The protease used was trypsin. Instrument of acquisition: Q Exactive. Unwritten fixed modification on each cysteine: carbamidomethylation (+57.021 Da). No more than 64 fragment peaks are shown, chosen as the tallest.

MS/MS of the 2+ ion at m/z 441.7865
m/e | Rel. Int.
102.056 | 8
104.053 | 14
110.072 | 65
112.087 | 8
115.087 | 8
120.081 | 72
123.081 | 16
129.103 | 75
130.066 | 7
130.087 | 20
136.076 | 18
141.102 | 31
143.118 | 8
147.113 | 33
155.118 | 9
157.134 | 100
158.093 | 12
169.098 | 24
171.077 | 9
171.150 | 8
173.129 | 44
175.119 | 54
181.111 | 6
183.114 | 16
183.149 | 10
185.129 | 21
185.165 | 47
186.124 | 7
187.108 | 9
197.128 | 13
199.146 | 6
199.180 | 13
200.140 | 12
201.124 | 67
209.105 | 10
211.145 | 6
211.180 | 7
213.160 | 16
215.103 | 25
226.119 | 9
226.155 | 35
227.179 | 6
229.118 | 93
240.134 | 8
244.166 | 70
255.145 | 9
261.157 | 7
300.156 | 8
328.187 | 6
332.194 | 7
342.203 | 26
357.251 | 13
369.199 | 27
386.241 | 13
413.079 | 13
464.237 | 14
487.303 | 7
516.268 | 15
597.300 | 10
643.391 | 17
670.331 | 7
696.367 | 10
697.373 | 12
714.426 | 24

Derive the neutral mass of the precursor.
The expression (m/z − 1.00728) × 2 evaluates to 881.558 Da.

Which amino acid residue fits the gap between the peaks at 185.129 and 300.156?
That is a gap of 115.027, so it matches aspartate (D) (residue mass 115.027).

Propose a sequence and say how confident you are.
{"ALDLILPK": 0.99}

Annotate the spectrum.
129.103 -> y1-H2O; 130.087 -> y1-NH3; 147.113 -> y1; 157.134 -> a2; 185.129 -> b2; 226.155 -> y2-H2O; 244.166 -> y2; 300.156 -> b3; 357.251 -> y3

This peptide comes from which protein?
Adenylosuccinate lyase (ad-4, Q7SBI4), residues 123 to 130.

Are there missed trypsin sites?
Count: 0.

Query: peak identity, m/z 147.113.
The signal at m/z 147.113 is annotated y1: the last residue (K), charge 1+.

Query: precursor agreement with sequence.
Referenced to the computed m/z of 441.7866, the error is -0.2 ppm.